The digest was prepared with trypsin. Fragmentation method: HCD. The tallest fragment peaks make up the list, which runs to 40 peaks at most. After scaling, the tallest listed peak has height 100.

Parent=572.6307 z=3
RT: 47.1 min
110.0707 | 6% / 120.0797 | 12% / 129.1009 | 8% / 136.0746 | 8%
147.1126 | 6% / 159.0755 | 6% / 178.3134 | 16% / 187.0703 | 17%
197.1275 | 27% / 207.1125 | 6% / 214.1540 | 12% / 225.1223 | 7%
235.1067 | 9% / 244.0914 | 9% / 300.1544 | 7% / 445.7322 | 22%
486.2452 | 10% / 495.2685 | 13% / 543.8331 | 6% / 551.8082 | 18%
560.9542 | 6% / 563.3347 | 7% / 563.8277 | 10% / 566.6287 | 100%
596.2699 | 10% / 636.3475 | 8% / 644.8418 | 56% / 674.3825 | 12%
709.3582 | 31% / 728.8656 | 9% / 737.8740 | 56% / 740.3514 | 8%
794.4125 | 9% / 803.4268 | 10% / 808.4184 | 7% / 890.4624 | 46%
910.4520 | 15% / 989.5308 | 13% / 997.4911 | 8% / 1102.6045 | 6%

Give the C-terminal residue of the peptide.
Lysine, K.

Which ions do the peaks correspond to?
mz,ion
147.1126,y1 +K
674.3825,y5
803.4268,y6 +E
890.4624,y7 +S
445.7322,y7^2
989.5308,y8 +V
495.2685,y8^2
1102.6045,y9 +L
551.8082,y9^2
644.8418,y11^2 +GE
709.3582,y12^2 +E
737.8740,y13^2 +G
794.4125,y14^2 +L
129.1009,y1-H2O
728.8656,y13-H2O^2
225.1223,b2-NH3
596.2699,b6-H2O
808.4184,b8-H2O
214.1540,a2
566.6287,precursor-H2O^3
159.0755,internal-GE-CO
187.0703,internal-GE
244.0914,internal-GEG
300.1544,internal-LGE

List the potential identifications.
1) QLGEGELVSEEELRK, probability 0.99

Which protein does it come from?
Large ribosomal subunit protein bL27m (RHTO0S_03e04434g, A0A061AKN9, Rhodotorula toruloides), residues 163 to 177 (shared; other genes: 1).

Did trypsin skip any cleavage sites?
1 in total, after R14.

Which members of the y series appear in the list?
y1, y5, y6, y7, y8, y9, y11, y12, y13 and y14.

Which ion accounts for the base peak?
Ion precursor-H2O^3 is the peak at m/z 566.6287: the whole peptide after loss of water.